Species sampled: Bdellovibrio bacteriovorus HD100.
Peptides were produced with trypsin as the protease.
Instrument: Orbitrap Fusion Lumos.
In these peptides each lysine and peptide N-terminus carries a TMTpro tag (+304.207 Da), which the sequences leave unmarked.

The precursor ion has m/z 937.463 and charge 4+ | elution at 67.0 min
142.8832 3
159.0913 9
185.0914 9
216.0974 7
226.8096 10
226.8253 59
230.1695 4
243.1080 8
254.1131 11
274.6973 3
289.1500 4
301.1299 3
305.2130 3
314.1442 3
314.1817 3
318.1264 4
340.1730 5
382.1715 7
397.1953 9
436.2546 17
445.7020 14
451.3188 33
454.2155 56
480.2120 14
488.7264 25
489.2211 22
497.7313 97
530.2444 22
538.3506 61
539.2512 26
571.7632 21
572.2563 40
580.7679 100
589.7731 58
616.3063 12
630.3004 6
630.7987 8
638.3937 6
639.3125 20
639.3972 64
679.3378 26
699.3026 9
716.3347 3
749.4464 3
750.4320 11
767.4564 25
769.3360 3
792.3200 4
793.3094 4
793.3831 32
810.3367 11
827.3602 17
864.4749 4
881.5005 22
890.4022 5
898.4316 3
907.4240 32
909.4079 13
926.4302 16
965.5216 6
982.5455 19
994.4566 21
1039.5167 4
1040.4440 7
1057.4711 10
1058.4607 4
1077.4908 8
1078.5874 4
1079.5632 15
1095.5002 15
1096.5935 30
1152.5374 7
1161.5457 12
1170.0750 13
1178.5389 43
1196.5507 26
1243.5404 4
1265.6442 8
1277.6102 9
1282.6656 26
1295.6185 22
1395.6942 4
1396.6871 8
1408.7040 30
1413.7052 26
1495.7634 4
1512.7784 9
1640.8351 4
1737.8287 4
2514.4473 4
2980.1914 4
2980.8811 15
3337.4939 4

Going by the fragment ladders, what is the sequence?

The neutral mass is 3745.823 Da for the 4+ precursor at m/z 937.463.

With water plus a proton (19.018) as the starting point, the y ladder from the C-terminus reads:
y1 451.3188: +432.3010 = K(+304.21)
y2 538.3506: +87.0318 = S
y3 639.3972: +101.0466 = T
y4 767.4564: +128.0592 = Q
y5 881.5005: +114.0441 = N
y6 982.5455: +101.0450 = T
y7 1096.5935: +114.0480 = N
y8 1282.6656: +186.0721 = W
y9 1413.7052: +131.0396 = M
y10 1512.7784: +99.0732 = V
y11 1640.8351: +128.0567 = Q
Last y -> MH+ (whole peptide): 2106.00 = an unresolved gap

Start at 1.007 (a proton) and follow the b series from the N-terminus:
b1 436.2546: +435.2473 = M with the terminal +304.21
b3 679.3378: +243.0832 = tentatively D + Q, or E + N, or G + W, order unknown
b4 793.3831: +114.0453 = N
b5 907.4240: +114.0409 = N
b6 994.4566: +87.0326 = S
b7 1095.5002: +101.0436 = T
b8 1196.5507: +101.0505 = T
b9 1295.6185: +99.0678 = V
b10 1408.7040: +113.0855 = L/I

Given the precursor mass, the b ion at 1408.7040 and the y ion at 1640.8351 break bonds that are 698.30 apart: an unresolved gap

Reading, N- to C-terminus: M<gap 243.0832>NNSTTVL<gap 698.30>QVMWNTNQTSK (unresolved stretches are given as masses). Any L could be I.

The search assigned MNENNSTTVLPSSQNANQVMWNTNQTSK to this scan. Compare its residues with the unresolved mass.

243.0832 Da is NE, whose residues add up to 243.086.
698.30 Da is PSSQNAN, whose residues add up to 698.298.
Peptide mass: 3745.829 Da (calculated).

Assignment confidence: very high, 99%
Annotated peaks: 451.3188 y1, 538.3506 y2, 639.3972 y3, 767.4564 y4, 881.5005 y5, 982.5455 y6, 1096.5935 y7, 1282.6656 y8, 1413.7052 y9, 1512.7784 y10, 1640.8351 y11, 1170.0750 y18++, 436.2546 b1, 679.3378 b3, 793.3831 b4, 907.4240 b5, 994.4566 b6, 1095.5002 b7, 1196.5507 b8, 1295.6185 b9, 1408.7040 b10, 749.4464 y4-H2O, 750.4320 y4-NH3, 864.4749 y5-NH3, 965.5216 y6-NH3, 1078.5874 y7-H2O, 1079.5632 y7-NH3, 1265.6442 y8-NH3, 1395.6942 y9-H2O, 1396.6871 y9-NH3, 1161.5457 y18-NH3++, 890.4022 b5-NH3, 1077.4908 b7-H2O, 1178.5389 b8-H2O, 1277.6102 b9-H2O, 185.0914 internal-PS, 216.0974 internal-SQ, 243.1080 internal-QN, 301.1299 internal-WN, 314.1442 internal-QNA, 318.1264 internal-MW, 159.0913 W immonium, 305.2130 intact tag